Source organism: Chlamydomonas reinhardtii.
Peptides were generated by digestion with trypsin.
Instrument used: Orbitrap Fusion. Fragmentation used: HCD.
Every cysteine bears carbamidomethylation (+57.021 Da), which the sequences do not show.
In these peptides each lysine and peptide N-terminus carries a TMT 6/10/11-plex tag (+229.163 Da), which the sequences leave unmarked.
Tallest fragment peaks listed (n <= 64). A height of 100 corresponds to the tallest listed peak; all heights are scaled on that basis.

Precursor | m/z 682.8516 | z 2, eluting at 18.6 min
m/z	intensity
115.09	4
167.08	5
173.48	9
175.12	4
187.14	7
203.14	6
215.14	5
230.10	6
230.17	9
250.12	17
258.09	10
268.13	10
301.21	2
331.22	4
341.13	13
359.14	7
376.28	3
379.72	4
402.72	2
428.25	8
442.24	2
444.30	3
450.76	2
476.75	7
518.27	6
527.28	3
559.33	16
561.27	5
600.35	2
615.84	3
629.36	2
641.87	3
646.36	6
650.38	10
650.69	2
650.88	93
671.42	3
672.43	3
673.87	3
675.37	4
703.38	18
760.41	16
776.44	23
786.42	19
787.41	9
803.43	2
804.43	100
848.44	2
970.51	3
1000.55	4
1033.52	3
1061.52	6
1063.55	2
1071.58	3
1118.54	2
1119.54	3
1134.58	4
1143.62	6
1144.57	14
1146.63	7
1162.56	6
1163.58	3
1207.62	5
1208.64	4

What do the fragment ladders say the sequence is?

The precursor m/z of 682.8516 at charge 2+ translates to a neutral mass of 1363.689 Da.

The b series is read from the N-terminus and starts from a proton (1.007):
b1 331.22: +330.21 = T with the terminal +229.16
b2 444.30: +113.08 = L/I
b3 559.33: +115.03 = D
b4 646.36: +87.03 = S
b5 703.38: +57.02 = G
b6 804.43: +101.05 = T
b8 1061.52: +257.09 = maybe C(+57.02) + P, or E + Q; order not shown
b9 1162.56: +101.04 = T
The last b ion falls 184.13 short of MH+ minus water, which corresponds to maybe A + L/I; order not shown

What the steps support is TLDSGT[gap 257.09]T[gap 184.13]; they leave the rest open. Any L could be I.

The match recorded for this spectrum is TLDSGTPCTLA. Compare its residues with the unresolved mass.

Gap 257.09 -> PC(+57.02) (257.083)
Gap 184.13 -> LA (184.121)
Its calculated mass is 1363.686 Da, and the precursor gives 1363.689.

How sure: 99%
Fragment ions:
y2	203.14
y5	561.27
b1	331.22
b2	444.30
b3	559.33
b4	646.36
b5	703.38
b6	804.43
b8	1061.52
b9	1162.56
b6-H2O	786.42
a6	776.44
a8	1033.52
internal TPC-H2O	341.13
internal TPC	359.14
whole tag	230.17